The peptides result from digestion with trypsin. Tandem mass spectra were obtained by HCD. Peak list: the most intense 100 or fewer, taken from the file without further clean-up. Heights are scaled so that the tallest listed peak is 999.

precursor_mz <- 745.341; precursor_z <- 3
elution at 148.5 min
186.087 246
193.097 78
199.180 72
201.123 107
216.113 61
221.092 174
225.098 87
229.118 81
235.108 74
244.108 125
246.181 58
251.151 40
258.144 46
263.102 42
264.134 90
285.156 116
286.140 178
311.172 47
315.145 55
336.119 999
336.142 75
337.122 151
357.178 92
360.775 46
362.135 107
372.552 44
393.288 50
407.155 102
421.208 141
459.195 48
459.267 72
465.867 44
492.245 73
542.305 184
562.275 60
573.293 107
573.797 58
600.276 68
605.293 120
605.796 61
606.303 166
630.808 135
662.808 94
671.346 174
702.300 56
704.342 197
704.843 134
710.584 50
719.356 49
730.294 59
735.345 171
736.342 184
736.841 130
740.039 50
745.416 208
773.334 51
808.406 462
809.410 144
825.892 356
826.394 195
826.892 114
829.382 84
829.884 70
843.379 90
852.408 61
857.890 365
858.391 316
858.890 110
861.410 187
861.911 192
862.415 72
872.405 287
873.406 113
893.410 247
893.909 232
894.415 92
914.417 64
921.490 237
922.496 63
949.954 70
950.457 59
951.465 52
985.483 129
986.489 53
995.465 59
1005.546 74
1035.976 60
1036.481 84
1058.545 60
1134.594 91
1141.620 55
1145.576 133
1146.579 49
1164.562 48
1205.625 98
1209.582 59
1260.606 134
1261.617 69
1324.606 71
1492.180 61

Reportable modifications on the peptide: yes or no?
Yes, namely oxidation on M15.

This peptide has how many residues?
It contains 19 residues.

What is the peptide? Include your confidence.
YGDLAGWFDSHLHEM[+15.9949]GLNR, 99%

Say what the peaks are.
a2 (193.097) | b2 (221.092) | int. GLN (285.156) | int. GDL (286.140) | int. AGW (315.145) | b3 (336.119) | b3 isotope (337.122) | int. GDLA (357.178) | y4 (459.267) | y5-CH4SO (542.305) | y10-CH4SO 2+ (573.293) | y10-CH4SO 2+ isotope (573.797) | y10 2+ (605.293) | y10 2+ isotope (605.796) | y5 (606.303) | y11-CH4SO 2+ (630.808) | y11 2+ (662.808) | y6-CH4SO (671.346) | y12-CH4SO 2+ (704.342) | y12-CH4SO 2+ isotope (704.843) | y6 (735.345) | y12 2+ (736.342) | y12 2+ isotope (736.841) | y7-CH4SO (808.406) | y7-CH4SO isotope (809.410) | y14-CH4SO 2+ (825.892) | y14-CH4SO 2+ isotope (826.394) | y14-CH4SO 2+ 2nd isotope (826.892) | y13 2+ (829.382) | y13 2+ isotope (829.884) | y14 2+ (857.890) | y14 2+ isotope (858.391) | y14 2+ 2nd isotope (858.890) | y15-CH4SO 2+ (861.410) | y15-CH4SO 2+ isotope (861.911) | y15-CH4SO 2+ 2nd isotope (862.415) | y7 (872.405) | y7 isotope (873.406) | y15 2+ (893.410) | y15 2+ isotope (893.909) | y15 2+ 2nd isotope (894.415) | y8-CH4SO (921.490) | y8-CH4SO isotope (922.496) | y16 2+ (949.954) | y16 2+ isotope (950.457) | y8 (985.483) | y8 isotope (986.489) | y18 2+ (1035.976) | y18 2+ isotope (1036.481) | y9-CH4SO (1058.545) | y10-CH4SO (1145.576) | y10-CH4SO isotope (1146.579) | y10 (1209.582) | y11-CH4SO (1260.606) | y11-CH4SO isotope (1261.617) | y11 (1324.606)

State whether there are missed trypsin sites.
Zero missed sites.

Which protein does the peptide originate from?
Uncharacterized protein (CT1900, Q8KB89), residues 270 to 288.